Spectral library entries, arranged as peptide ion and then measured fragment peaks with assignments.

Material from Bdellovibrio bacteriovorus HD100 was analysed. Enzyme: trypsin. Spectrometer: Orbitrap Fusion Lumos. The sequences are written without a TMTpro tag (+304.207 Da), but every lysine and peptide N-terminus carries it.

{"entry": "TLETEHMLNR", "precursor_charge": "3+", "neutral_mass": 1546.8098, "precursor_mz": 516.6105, "msms": [[110.07, 50, "imm H"], [175.12, 18, "y1"], [213.09, 6], [221.10, 4], [226.82, 9], [230.17, 5], [249.10, 5, "int EH-H2O"], [255.11, 5], [267.11, 6, "int EH"], [269.11, 10, "int HM"], [272.13, 11, "y2-NH3"], [289.16, 10, "y2"], [305.21, 6, "intact tag"], [323.22, 7], [335.68, 49, "y5^2"], [357.89, 4], [362.24, 5], [368.16, 4, "int TEH"], [385.22, 6, "y3-NH3"], [388.25, 6], [391.19, 8, "y6-H2O^2"], [402.25, 45, "y3"], [406.26, 43, "b1"], [433.27, 6], [450.72, 6, "y7^2"], [451.32, 5], [473.28, 3], [491.35, 7, "a2"], [494.27, 6], [499.27, 4, "b6-H2O^2"], [501.34, 6, "b2-H2O"], [508.27, 20, "b6^2"], [510.61, 8, "p-H2O^3"], [519.35, 47, "b2"], [533.29, 100, "y4"], [620.39, 9, "a3"], [647.39, 3], [648.39, 50, "b3"], [653.32, 8, "y5-NH3"], [659.36, 5], [670.34, 74, "y5"], [675.40, 5], [696.35, 3], [705.41, 4], [721.44, 3, "a4"], [731.43, 16, "b4-H2O"], [749.44, 29, "b4"], [781.38, 6, "y6-H2O"], [799.39, 25, "y6"], [799.48, 2], [834.46, 3], [847.44, 11], [850.48, 8, "a5"], [856.41, 3], [860.47, 9, "b5-H2O"], [878.48, 37, "b5"], [883.41, 3, "y7-NH3"], [900.44, 29, "y7"], [918.48, 6], [1011.46, 6, "y8-H2O"], [1029.48, 20, "y8"], [1124.55, 3, "y9-H2O"], [1142.56, 14, "y9"], [1243.61, 5]]}
How sure: confident, 99%

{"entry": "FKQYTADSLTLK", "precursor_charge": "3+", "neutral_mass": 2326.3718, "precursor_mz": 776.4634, "msms": [[226.81, 26], [226.83, 48], [230.17, 32], [232.18, 7], [233.18, 14], [305.21, 30, "intact tag"], [388.29, 12], [424.29, 6, "a1"], [442.80, 15, "b2^2"], [451.32, 100, "y1"], [452.28, 19, "b1"], [492.83, 7], [506.82, 25, "b3^2"], [564.40, 49, "y2"], [574.36, 17], [588.36, 24, "b4^2"], [616.88, 7], [624.88, 8], [638.88, 33, "b5^2"], [665.45, 68, "y3"], [674.40, 16, "b6^2"], [674.90, 16, "b6^2 M+1"], [731.91, 73, "b7^2"], [770.79, 19, "p-NH3^3"], [778.53, 16, "y4"], [822.96, 15, "b9-H2O^2"], [831.97, 25, "b9^2"], [865.57, 49, "y5"], [873.49, 26, "b10-H2O^2"], [882.49, 22, "b10^2"], [882.99, 29, "b10^2 M+1"], [930.03, 6, "b11-H2O^2"], [930.53, 9, "b11-H2O^2 M+1"], [938.55, 6, "y11^2"], [939.05, 10, "y11^2 M+1"], [980.59, 17, "y6"], [1051.63, 18, "y7"], [1083.63, 31], [1084.12, 74], [1100.13, 6], [1152.68, 13, "y8"], [1175.70, 7, "b4"], [1302.68, 10], [1304.69, 9], [1306.69, 8], [1307.70, 9], [1308.70, 12], [1315.74, 10, "y9"], [1444.81, 7, "b7-H2O"], [1462.81, 8, "b7"], [1463.82, 8, "b7 M+1"], [1501.80, 6], [1507.81, 5], [1550.85, 7], [1662.92, 6, "b9"], [1663.94, 7], [1716.95, 7], [1720.97, 6], [1935.08, 5], [2005.10, 9], [2006.11, 23], [2012.12, 14], [2015.13, 9], [2017.12, 18]]}
How sure: confident, 99%